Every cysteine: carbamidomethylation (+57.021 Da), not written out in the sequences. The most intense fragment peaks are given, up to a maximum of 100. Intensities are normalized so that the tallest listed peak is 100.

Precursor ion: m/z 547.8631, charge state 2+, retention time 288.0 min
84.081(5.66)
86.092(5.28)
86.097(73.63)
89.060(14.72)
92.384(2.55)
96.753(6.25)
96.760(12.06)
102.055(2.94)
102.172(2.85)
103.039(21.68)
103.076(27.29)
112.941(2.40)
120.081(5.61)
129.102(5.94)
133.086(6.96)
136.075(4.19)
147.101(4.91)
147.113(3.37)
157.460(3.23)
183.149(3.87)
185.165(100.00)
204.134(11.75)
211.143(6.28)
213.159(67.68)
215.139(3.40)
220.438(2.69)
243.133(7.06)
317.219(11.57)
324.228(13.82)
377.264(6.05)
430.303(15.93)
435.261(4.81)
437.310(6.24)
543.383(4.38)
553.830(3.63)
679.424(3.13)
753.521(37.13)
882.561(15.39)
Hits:
  VLEPILLLGK: 99%
Chemical formula: C53H95N11O13 | Calculated monoisotopic mass: 1093.7111 Da | Precursor error: +0.5 ppm | Share of listed intensity explained: 75% | Bond coverage: 7 of 9 | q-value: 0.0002 | Precursor neutral mass: 1093.712 Da
Annotation: 84.081 immonium K-NH3; 86.097 immonium L/I; 102.055 immonium E; 129.102 y1-H2O; 147.113 y1; 183.149 PI-CO internal; 185.165 a2; 204.134 y2; 211.143 PI internal; 213.159 b2; 215.139 LE-CO internal; 243.133 LE internal; 317.219 y3; 324.228 PIL internal; 377.264 y7++; 430.303 y4; 437.310 PILL internal; 543.383 y5; 753.521 y7; 882.561 y8

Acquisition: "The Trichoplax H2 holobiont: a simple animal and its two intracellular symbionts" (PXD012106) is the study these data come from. The sample originates from Trichoplax sp. H2. FASP digestion of pooled Trichoplax (10 or 30 animals), 0.8-3 ug peptide, nanoLC 75 cm C18 column with 460 min gradient, Q Exactive Plus. The sample: material: whole animals. Enzyme used for proteolysis: trypsin. Precursors were fragmented using HCD.